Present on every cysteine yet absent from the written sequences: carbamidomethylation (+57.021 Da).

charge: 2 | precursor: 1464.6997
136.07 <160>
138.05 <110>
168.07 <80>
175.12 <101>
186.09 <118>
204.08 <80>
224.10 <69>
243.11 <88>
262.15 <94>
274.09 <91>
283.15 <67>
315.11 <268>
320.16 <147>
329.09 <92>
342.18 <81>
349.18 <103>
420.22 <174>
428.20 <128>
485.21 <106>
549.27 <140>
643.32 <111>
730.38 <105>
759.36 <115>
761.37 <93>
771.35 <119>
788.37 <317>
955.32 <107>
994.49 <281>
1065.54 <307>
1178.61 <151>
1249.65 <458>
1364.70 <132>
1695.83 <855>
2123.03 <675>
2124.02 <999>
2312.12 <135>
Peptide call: GQGVYLGMPGCLPAYDALAGQFIEASSR - 99%
Modifications: only the fixed ones | Calculated mass: 2927.3946 Da | Mass error: -3.3 ppm | Share of listed intensity explained: 74% | Cleavages seen: 15 of 27 | Protein: Endoplasmic reticulum resident protein 29 (Erp29, P52555) | Protein's organism: Rattus norvegicus | Neutral mass: 2927.385 Da
Fragment annotation: 175.12: y1, 262.15: y2, 349.18: y3, 420.22: y4, 549.27: y5, 994.49: y9, 1065.54: y10, 1178.61: y11, 1249.65: y12, 1364.70: y13, 1695.83: y16, 2123.03: y20, 186.09: b2, 243.11: b3, 342.18: b4, 788.37: b8-H2O, 428.20: int. PGCL, 136.07: imm. Y, 2124.02: y20 iso1

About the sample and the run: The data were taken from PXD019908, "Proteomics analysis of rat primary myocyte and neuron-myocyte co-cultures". This one is from Rattus norvegicus. The peptides come from proteins digested with trypsin. Instrument for these spectra: Q Exactive.